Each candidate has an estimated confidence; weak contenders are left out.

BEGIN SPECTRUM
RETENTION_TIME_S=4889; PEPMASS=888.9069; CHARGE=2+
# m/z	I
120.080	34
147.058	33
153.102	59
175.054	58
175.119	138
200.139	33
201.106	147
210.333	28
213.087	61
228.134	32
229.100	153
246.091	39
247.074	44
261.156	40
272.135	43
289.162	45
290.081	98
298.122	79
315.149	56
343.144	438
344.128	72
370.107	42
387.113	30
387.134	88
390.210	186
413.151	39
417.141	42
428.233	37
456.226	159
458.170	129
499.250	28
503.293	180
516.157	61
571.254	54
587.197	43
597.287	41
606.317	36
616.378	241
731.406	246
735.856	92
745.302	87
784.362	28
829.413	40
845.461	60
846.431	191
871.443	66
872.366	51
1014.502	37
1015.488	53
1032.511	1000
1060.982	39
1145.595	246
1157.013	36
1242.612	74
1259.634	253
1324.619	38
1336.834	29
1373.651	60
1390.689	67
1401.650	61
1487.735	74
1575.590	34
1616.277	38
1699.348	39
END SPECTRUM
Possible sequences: {"[+43.0058]-MDPMNIWDDIITNR": "99%"}
Mods: carbamylation on the N-terminus; Elemental formula: C75H117N21O25S2; Mass error: +1.2 ppm; Bonds covered: 13 of 13; Organism: Homo sapiens; Order not shown by the fragments: none
Peak assignments: 147.058 is a_1, 175.054 is b_1, 175.119 is y_1, 200.139 is int NI-CO, 201.106 is int PM-CO, 213.087 is int DP, 228.134 is int NI, 229.100 is int PM, 246.091 is int MN, 272.135 is y_2-NH3, 289.162 is y_2, 290.081 is b_2, 343.144 is int PMN, 344.128 is int DPM, 387.134 is b_3, 390.210 is y_3, 417.141 is int WDD, 456.226 is int PMNI, 458.170 is int DPMN, 503.293 is y_4, 616.378 is y_5, 731.406 is y_6, 735.856 is y_12-NH3++, 745.302 is b_6, 829.413 is y_7-NH3, 846.431 is y_7, 1014.502 is y_8-H2O, 1015.488 is y_8-NH3, 1032.511 is y_8, 1145.595 is y_9, 1242.612 is y_10-NH3, 1259.634 is y_10, 1373.651 is y_11-NH3, 1390.689 is y_11, 1487.735 is y_12

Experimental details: The material is from Homo sapiens. Sample details: clinical group: histologically normal; time: adult; material: CD4+ T cells; extract: basic reversed-phase peptide fractionation; method: basic reversed-phase fractionation, LTQ Orbitrap Elite; fraction: 17. Peptides were produced with trypsin as the protease. Ion dissociation was performed by HCD.